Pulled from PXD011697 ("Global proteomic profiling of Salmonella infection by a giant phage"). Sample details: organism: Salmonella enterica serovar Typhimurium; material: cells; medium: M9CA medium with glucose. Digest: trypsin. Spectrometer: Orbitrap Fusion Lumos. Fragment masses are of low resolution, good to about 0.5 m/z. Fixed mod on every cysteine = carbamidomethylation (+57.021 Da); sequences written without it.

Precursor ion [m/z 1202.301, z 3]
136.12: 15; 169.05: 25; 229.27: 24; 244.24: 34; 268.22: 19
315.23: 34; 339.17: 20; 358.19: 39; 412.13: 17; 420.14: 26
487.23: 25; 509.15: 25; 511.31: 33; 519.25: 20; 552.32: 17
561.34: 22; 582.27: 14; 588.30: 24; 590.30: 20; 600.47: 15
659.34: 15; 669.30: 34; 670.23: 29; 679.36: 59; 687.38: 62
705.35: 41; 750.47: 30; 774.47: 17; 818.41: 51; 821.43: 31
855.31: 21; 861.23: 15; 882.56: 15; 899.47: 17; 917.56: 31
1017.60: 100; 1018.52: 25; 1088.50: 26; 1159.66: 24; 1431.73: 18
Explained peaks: 244.24 = y2; 315.23 = y3; 511.31 = y5; 582.27 = y6; 679.36 = y7; 750.47 = y8; 821.43 = y9; 1017.60 = y11; 1088.50 = y12; 1159.66 = y13; 1431.73 = y16; 519.25 = b5; 705.35 = b7; 818.41 = b8; 917.56 = b9; 588.30 = b6-H2O; 899.47 = b9-H2O; 1018.52 = y11 isotope
Top candidate: (+42.01)-TNSSSSVLVGPLFGSSGTGPVTVGNTAAPVAAPAPVAPK, 0.40; other, 0.60